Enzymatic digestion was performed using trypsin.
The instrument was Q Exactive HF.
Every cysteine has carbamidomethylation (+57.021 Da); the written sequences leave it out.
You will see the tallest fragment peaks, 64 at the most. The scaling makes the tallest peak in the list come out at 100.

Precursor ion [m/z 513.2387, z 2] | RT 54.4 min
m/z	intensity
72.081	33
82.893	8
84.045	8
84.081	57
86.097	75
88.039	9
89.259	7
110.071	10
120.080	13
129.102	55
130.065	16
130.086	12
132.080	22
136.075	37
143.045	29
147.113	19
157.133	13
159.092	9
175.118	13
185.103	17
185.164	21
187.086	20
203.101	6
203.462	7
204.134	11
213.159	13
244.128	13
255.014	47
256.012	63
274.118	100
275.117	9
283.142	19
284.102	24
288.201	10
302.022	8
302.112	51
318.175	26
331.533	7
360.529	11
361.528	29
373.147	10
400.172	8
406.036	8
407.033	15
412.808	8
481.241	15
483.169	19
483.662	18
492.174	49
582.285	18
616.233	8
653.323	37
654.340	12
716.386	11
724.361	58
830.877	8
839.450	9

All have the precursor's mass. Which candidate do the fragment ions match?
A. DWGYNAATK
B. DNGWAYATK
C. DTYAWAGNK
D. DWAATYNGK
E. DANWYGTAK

D (DWAATYNGK). The b and y ion matches total 3 for A, 1 for B, 2 for C, 9 for D and 1 for E.

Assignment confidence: firm
Matched peaks: 274.118 is a2+; 724.361 is y7+; 84.081 is imm(K-NH3); 129.102 is y1-H2O+; 302.112 is b2+; 653.323 is y6+; 136.075 is imm(Y); 318.175 is y3+; 284.102 is b2-H2O+; 147.113 is y1+; 582.285 is y5+; 481.241 is y4+; 244.128 is int(AAT); 130.086 is y1-NH3+; 204.134 is y2+; 373.147 is b3+; 88.039 is a1+; 159.092 is imm(W)